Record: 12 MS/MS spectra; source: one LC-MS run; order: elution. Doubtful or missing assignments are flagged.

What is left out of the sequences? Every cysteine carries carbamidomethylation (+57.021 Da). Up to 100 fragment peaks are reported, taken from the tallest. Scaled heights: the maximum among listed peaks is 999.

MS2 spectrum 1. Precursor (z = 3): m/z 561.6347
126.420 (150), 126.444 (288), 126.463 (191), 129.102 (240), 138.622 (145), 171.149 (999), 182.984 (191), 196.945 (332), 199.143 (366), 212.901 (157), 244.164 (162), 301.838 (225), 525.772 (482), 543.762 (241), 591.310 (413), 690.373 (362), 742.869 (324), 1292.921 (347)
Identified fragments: none
Proposed sequence: unidentified

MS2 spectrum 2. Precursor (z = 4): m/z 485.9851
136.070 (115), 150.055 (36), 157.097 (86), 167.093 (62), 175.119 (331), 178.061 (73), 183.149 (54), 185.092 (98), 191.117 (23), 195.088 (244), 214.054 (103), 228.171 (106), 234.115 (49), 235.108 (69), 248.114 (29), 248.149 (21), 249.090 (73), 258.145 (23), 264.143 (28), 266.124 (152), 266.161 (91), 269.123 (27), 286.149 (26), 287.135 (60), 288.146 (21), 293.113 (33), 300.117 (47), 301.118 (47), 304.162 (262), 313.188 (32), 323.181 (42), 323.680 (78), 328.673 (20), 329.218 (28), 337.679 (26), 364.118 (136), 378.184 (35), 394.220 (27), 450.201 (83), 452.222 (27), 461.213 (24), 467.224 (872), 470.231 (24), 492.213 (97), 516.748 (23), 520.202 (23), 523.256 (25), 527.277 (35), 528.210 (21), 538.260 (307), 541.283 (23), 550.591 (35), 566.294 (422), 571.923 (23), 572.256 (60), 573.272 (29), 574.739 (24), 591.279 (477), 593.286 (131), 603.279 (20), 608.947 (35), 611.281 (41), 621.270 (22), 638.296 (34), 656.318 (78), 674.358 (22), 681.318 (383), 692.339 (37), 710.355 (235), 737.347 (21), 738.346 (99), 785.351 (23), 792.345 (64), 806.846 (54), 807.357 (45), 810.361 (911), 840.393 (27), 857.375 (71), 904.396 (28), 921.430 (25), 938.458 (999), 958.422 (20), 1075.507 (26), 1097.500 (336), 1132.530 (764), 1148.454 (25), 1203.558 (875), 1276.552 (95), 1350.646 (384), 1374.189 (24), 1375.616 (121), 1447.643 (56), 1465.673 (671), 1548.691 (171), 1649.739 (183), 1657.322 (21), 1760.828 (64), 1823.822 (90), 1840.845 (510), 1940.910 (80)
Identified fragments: none
Proposed sequence: no peptide assigned

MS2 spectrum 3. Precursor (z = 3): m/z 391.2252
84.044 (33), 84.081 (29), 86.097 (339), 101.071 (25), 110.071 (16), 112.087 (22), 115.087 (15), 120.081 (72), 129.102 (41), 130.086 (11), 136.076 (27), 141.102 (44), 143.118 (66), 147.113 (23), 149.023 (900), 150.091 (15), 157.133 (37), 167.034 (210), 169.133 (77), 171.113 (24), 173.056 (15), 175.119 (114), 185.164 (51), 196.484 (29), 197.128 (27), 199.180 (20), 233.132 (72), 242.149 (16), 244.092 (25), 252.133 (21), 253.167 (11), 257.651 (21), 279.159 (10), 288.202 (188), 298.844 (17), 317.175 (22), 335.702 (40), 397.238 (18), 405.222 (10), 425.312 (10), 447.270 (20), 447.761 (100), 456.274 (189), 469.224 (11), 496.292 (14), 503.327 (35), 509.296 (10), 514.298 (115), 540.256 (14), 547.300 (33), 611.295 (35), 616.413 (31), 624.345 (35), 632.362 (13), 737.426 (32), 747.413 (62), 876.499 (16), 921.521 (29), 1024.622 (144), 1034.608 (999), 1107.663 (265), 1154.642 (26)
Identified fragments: none
Proposed sequence: unassigned

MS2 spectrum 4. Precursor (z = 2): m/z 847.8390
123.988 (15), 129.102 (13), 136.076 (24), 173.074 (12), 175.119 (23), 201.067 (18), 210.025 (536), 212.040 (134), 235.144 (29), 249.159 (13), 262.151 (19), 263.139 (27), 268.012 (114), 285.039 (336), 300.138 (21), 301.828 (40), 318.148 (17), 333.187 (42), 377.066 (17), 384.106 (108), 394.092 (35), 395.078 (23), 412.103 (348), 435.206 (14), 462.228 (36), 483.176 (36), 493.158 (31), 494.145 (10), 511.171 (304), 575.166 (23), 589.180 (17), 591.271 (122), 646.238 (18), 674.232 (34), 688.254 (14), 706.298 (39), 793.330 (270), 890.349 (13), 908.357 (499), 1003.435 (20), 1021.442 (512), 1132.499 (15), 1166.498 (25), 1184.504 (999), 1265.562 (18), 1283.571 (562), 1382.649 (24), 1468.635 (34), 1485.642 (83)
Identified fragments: none
Proposed sequence: unassigned

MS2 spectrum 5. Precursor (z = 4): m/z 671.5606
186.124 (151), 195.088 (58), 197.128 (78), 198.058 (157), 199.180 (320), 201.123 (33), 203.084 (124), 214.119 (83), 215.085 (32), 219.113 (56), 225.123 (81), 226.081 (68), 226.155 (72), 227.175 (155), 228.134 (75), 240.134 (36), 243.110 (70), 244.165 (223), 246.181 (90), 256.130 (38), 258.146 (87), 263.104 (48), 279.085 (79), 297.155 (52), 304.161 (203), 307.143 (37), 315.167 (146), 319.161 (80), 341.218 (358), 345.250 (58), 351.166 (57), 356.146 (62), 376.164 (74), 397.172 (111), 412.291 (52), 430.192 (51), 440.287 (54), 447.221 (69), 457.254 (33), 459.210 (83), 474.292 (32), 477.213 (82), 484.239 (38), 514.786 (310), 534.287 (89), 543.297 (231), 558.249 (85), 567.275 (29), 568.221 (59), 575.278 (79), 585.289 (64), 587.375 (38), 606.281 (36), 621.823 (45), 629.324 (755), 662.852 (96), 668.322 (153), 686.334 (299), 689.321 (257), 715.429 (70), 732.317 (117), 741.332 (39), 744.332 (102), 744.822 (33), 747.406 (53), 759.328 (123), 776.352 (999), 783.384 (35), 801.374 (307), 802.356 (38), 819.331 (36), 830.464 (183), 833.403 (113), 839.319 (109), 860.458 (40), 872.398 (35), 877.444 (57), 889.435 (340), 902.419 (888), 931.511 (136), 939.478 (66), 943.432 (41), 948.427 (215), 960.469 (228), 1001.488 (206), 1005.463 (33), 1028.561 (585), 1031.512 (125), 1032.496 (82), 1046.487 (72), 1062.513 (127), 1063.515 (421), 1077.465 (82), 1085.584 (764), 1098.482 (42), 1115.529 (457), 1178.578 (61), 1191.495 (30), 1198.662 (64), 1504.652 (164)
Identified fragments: none
Proposed sequence: unidentified
Some peaks fit a peptide that may have been co-isolated: KPEETTFDENQNAFAAISNQQGDK [z=4] - 226.155 -> b2 | 319.161 -> y3 | 447.221 -> y4 | 484.239 -> b4 | 575.278 -> y5 | 585.289 -> b5 | 686.334 -> b6 | 689.321 -> y6 | 776.352 -> y7 | 833.403 -> b7 | 889.435 -> y8 | 948.427 -> b8 | 960.469 -> y9 | 1031.512 -> y10 | 1178.578 -> y11 | 1504.652 -> b13

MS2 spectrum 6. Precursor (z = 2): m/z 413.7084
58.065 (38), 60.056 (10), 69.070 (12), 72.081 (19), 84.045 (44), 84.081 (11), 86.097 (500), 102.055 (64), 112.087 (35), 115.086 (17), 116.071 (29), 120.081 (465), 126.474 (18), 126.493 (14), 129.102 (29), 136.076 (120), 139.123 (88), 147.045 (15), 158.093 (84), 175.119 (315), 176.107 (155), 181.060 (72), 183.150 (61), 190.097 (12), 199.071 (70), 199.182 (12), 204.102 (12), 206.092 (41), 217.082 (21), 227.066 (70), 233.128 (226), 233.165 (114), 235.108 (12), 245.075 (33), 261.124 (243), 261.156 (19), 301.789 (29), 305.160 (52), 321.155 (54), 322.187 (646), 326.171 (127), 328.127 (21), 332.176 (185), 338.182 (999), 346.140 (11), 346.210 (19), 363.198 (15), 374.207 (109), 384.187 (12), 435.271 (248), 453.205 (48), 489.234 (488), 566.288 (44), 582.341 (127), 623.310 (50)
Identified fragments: none
Proposed sequence: unknown

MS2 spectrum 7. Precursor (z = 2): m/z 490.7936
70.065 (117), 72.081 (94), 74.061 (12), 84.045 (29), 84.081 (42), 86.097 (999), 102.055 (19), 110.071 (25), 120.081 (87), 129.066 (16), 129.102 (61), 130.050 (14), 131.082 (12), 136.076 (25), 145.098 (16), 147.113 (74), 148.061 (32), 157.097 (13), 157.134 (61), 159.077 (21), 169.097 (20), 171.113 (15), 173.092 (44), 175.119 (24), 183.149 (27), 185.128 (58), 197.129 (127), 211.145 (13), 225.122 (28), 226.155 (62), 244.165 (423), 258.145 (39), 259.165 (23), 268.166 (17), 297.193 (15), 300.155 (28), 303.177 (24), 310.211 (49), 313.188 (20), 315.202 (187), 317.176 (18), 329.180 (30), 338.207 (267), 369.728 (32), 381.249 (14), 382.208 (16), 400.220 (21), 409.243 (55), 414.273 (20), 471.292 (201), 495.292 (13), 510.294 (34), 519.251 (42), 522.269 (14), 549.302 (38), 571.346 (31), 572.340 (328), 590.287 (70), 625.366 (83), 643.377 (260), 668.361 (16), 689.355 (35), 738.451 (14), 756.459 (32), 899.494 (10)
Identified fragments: 70.065 -> P immonium | 72.081 -> V immonium | 84.081 -> K-NH3 immonium | 86.097 -> L/I immonium | 129.102 -> y1-H2O | 147.113 -> y1 | 169.097 -> int(AP) | 183.149 -> int(LP-CO) | 197.129 -> int(PV) | 211.145 -> int(LP) | 225.122 -> b2-H2O | 226.155 -> y2-H2O | 244.165 -> y2 | 268.166 -> int(APV) | 369.728 -> y7^2+ | 382.208 -> int(APVN) | 471.292 -> y4 | 510.294 -> b5 | 738.451 -> y7
Proposed sequence: [Acetyl]-LSAPVNLPK
How sure: 35%
Looks chimeric with: ASLGEIPIVASEQR [z=3] - 159.077 -> b2 | 175.119 -> y1 | 303.177 -> y2 | 329.180 -> b4 | 519.251 -> y4 | 590.287 -> y5 | 668.361 -> b7 | 689.355 -> y6 | 899.494 -> y8

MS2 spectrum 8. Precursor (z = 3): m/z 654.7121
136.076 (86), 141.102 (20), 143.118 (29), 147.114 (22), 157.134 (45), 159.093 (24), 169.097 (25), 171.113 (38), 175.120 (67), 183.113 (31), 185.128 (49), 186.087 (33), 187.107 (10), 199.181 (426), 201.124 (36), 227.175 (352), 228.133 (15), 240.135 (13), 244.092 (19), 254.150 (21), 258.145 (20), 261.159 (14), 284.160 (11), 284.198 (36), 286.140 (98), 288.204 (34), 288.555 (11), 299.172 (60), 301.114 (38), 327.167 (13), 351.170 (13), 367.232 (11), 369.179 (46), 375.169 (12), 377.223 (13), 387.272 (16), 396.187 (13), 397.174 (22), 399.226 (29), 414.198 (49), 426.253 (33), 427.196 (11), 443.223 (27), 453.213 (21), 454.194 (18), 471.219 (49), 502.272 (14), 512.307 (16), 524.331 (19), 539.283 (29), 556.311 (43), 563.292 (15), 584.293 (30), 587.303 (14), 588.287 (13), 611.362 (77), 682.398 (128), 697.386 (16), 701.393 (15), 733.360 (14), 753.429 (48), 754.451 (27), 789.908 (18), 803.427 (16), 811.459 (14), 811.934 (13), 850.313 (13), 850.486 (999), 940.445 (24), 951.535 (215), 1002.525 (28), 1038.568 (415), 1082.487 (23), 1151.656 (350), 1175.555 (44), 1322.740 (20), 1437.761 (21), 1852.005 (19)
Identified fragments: none
Proposed sequence: no reliable match
Some peaks fit a peptide that may have been co-isolated: LLIGQDGILSTPAASHVIR [z=3] - 175.120 -> y1 | 227.175 -> b2 | 288.204 -> y2 | 387.272 -> y3 | 524.331 -> y4 | 611.362 -> y5 | 682.398 -> y6 | 697.386 -> b7 | 850.486 -> y8 | 951.535 -> y9 | 1038.568 -> y10 | 1151.656 -> y11

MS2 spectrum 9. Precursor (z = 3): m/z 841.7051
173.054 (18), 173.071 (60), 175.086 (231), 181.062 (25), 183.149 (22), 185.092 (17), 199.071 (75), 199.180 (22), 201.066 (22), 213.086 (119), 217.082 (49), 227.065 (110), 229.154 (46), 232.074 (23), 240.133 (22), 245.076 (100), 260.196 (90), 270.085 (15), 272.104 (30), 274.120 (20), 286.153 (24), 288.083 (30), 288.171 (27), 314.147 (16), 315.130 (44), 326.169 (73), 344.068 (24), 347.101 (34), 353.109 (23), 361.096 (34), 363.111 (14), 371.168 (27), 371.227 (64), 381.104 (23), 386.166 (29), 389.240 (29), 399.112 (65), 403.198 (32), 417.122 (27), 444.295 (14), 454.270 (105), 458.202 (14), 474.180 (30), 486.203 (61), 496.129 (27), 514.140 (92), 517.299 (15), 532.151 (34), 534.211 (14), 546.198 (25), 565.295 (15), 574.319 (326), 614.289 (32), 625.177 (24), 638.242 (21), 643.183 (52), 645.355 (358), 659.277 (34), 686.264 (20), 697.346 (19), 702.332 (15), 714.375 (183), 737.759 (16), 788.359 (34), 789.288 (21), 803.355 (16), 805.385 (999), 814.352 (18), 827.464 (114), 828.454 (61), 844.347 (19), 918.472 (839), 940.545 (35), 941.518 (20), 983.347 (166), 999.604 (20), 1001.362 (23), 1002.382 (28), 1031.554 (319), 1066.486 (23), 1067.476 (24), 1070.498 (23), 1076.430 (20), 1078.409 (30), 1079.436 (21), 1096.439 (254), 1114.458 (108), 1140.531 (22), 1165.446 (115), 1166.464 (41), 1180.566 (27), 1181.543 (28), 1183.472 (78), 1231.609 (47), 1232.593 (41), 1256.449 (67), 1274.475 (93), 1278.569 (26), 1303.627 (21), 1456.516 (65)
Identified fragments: none
Proposed sequence: no reliable match

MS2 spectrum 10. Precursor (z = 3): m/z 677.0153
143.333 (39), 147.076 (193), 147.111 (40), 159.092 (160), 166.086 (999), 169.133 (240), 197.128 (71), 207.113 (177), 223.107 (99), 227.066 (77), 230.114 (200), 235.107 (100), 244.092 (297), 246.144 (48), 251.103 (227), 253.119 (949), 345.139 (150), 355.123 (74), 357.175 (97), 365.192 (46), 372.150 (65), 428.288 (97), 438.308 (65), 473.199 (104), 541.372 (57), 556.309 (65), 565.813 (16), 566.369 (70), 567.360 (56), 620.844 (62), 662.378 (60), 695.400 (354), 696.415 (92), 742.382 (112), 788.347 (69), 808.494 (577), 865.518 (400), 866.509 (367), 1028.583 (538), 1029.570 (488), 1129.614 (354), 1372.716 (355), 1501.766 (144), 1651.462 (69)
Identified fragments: none
Proposed sequence: not identified

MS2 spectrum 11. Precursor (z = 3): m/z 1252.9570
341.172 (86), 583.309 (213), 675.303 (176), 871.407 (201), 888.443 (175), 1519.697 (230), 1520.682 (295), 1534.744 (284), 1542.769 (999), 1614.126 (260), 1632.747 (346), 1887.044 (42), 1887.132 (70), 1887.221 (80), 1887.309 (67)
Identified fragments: none
Proposed sequence: not identified

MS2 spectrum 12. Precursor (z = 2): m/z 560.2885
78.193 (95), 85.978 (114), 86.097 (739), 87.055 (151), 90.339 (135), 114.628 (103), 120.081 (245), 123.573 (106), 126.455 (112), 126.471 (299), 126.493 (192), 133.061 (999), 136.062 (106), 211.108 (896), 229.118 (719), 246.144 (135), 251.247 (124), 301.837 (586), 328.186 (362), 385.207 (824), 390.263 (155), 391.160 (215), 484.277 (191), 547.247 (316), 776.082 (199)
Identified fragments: none
Proposed sequence: no peptide assigned

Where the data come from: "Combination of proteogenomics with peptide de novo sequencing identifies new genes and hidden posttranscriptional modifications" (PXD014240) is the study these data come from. Sampled organism(s): Sordaria macrospora. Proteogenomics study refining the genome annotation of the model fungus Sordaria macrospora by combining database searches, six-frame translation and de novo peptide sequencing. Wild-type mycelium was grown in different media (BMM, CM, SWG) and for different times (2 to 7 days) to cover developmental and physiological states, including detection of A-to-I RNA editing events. Sample details: strain: R19027 (wild type); genotype: wild type; genome: PRJNA391581; material: mycelium; time: 7 days; medium: BMM liquid medium; method: trypsin digestion, pH 8. The protein sample was treated with trypsin for digestion.